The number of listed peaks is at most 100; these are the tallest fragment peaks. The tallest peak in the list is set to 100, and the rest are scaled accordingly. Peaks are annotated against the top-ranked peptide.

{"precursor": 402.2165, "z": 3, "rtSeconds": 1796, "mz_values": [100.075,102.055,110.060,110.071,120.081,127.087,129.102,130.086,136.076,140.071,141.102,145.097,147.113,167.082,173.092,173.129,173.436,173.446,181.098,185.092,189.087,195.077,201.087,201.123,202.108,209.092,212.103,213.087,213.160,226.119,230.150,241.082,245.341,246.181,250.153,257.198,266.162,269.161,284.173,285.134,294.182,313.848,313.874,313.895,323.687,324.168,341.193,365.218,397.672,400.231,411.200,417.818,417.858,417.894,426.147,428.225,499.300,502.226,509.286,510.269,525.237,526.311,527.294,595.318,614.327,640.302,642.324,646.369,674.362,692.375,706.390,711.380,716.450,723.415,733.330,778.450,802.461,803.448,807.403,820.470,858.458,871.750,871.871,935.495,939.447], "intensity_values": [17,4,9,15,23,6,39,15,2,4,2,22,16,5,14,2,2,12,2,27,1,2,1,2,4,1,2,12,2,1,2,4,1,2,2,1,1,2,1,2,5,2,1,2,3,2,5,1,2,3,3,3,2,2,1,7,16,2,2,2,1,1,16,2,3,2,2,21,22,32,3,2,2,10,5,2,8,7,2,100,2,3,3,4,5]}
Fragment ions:
- y1 +K, 147.113
- y2 +F, 294.182
- y6, 723.415
- y7 +P, 820.470
- y8 +D, 935.495
- b2 +AT, 173.092
- y1-H2O, 129.102
- y1-NH3, 130.086
- y6-NH3, 706.390
- y7-H2O, 802.461
- y7-NH3, 803.448
- a2, 145.097
- internal-PSR, 341.193
- internal-PSRS, 428.225
- internal-PSRSV, 527.294
- internal-PDPSRS, 640.302
- internal-PSRSVF, 674.362
- Imm-F, 120.081
Proposed sequence: ATPDPSRSVFK (0.99)
Modifications: none
Precursor error: +2.4 ppm
Matched intensity: 52%
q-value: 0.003
Protein: Secernin-2 (SCRN2, Q96FV2)
Residues: 307-317
Protein's organism: Homo sapiens
Measured neutral mass: 1203.628 Da
Order not fixed by the main ion series: A1-T2, S6-V9

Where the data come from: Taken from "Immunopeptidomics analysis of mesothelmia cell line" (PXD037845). The biological source of the sample is Homo sapiens. Data were acquired on peptides that had not been treated with a protease. The peptides were measured on Orbitrap Fusion.